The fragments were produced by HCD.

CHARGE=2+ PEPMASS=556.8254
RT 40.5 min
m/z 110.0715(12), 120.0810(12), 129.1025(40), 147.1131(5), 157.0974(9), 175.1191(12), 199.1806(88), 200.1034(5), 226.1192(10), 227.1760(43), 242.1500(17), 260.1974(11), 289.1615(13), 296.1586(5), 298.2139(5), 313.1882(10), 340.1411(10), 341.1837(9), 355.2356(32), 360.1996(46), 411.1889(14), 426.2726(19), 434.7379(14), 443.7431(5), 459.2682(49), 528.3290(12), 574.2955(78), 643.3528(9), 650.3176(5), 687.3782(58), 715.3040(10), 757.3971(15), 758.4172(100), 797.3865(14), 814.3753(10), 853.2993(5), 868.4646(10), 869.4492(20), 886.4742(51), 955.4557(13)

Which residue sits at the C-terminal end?
Arginine, i.e. R.

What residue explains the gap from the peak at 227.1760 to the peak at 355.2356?
Gap of 128.0596 observed, consistent with residue mass 128.0586 for glutamine (Q).

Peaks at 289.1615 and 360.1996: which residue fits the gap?
The gap equals 71.0381 and corresponds to alanine (A), which has a residue mass of 71.0371.

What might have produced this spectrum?
LLQALDVANR
Match confidence: 0.99

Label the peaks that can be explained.
y1: 175.1191
a2: 199.1806
int. QA: 200.1034
b2: 227.1760
int. LQ: 242.1500
y2: 289.1615
int. LQA: 313.1882
b3: 355.2356
y3: 360.1996
b4: 426.2726
y8-H2O++: 434.7379
y8++: 443.7431
y4: 459.2682
y5: 574.2955
y6: 687.3782
y7: 758.4172
y8-H2O: 868.4646
y8-NH3: 869.4492
y8: 886.4742